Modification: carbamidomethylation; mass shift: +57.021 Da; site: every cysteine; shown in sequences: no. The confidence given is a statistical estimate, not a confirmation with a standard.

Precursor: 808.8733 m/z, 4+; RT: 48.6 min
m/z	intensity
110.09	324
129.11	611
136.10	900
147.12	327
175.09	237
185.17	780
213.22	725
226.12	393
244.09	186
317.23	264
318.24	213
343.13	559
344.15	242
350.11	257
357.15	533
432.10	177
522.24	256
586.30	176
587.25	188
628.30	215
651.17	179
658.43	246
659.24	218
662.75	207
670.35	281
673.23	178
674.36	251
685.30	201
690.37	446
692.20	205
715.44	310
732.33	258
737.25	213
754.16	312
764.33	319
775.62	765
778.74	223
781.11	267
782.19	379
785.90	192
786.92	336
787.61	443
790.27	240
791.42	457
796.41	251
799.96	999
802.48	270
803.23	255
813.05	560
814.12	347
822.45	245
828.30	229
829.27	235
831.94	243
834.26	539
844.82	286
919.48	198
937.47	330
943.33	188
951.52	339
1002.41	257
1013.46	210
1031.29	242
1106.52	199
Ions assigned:
175.09,y1 +R
937.47,y16^2+
1002.41,y17^2+ +E
213.22,b2 +LV
732.33,b6
829.27,b7 +P
244.09,y2-H2O
185.17,a2
110.09,imm(H)
136.10,imm(Y)
Candidate sequences:
- LVIENYPQGESEM[Oxidation]VTM[Dioxidation]PNHPNKPEMGSR - 0.15
- LVIENYPQGESEMVTM[Oxidation]PNHPNKPEM[Dioxidation]GSR - 0.10
- LVIENYPQGESEM[Oxidation]VTMPNHPNKPEM[Dioxidation]GSR - 0.10
- another sequence or form - 0.65
Precursor neutral mass: 3231.464 Da

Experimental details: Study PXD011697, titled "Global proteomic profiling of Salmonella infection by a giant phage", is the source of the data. Sample origin: Salmonella phage SPN3US. Sample conditions: material: cells; medium: M9CA medium with glucose. Proteins were proteolysed with trypsin. Acquisition instrument: Orbitrap Fusion Lumos. Fragment m/z values are accurate only to about 0.5.